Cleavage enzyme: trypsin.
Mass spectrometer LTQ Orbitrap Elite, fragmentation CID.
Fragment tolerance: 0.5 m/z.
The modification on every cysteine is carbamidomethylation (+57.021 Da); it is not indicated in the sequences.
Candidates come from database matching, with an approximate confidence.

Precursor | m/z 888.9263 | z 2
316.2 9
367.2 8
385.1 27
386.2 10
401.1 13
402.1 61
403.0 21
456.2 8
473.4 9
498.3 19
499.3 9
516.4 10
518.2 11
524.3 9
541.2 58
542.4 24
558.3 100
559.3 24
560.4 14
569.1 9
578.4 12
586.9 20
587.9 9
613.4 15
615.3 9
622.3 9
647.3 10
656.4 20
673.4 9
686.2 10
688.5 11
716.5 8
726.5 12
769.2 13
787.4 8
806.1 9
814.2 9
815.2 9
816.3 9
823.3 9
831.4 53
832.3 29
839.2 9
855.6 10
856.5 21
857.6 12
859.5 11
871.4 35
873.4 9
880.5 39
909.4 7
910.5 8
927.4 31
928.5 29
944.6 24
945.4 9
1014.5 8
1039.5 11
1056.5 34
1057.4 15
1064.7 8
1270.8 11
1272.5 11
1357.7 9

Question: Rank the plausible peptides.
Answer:
- DASESDVEASLDRLNR - 99%

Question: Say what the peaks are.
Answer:
b4-H2O or y3-NH3 385.1
y3 402.1
y4-NH3 541.2
y4-NH3 13C 542.4
y4 558.3
y4 13C 559.3
y10++ 586.9
y5-NH3 656.4
y5 673.4
b7-H2O 686.2
y15++ 831.4
y7 873.4
y8 944.6
y8 13C 945.4

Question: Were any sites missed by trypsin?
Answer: The count is 1, after R13.